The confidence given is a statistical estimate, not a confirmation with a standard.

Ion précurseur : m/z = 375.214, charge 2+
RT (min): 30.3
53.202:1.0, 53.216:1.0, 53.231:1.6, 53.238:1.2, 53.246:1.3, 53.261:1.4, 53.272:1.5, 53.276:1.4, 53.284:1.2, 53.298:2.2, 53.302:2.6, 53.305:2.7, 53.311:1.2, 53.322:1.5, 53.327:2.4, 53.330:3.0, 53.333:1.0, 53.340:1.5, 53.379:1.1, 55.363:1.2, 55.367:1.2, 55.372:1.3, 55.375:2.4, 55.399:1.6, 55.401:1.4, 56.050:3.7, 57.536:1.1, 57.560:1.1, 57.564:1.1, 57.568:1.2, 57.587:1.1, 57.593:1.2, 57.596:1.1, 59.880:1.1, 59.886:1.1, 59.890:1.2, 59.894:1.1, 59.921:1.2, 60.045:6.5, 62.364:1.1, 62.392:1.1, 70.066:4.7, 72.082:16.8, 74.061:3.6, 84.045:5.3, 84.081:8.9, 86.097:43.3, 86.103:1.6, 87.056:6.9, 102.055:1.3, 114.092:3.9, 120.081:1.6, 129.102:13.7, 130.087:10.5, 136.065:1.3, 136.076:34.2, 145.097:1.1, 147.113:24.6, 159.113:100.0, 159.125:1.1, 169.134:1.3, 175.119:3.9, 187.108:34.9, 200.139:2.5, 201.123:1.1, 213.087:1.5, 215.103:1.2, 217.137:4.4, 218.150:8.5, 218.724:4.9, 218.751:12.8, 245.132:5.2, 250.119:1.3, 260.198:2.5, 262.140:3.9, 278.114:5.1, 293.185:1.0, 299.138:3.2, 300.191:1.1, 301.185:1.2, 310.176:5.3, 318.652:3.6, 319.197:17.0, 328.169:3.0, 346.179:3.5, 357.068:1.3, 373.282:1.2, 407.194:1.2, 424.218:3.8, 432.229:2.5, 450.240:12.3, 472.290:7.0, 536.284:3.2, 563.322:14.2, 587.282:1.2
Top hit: SVIMTAK
ID confidence: very likely
Lower-ranked matches: SVLMTAK (long shot)
Leucine and isoleucine cannot be told apart here.
Explained intensity: 64%; Bonds covered: 5 of 6; Residues whose order the peaks leave open: S1-V2
Matched peaks under the best match:
ion	m/z
a1+	60.045
immonium V	72.082
immonium T	74.061
immonium K-NH3	84.081
immonium L/I	86.097
y1-H2O+	129.102
y1-NH3+	130.087
y1+	147.113
a2+	159.113
b2+	187.108
y2-H2O+	200.139
y2-NH3+	201.123
internal IM-CO	217.137
y2+	218.150
internal IM	245.132
b3+	300.191
y3-H2O+	301.185
y3+	319.197
internal IMT-H2O	328.169
internal IMT	346.179
y4-H2O+	432.229
y4+	450.240
y5+	563.322

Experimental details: The material is from Drosophila melanogaster. The peptides result from digestion with trypsin. MS/MS on Q Exactive HF, fragmentation by HCD.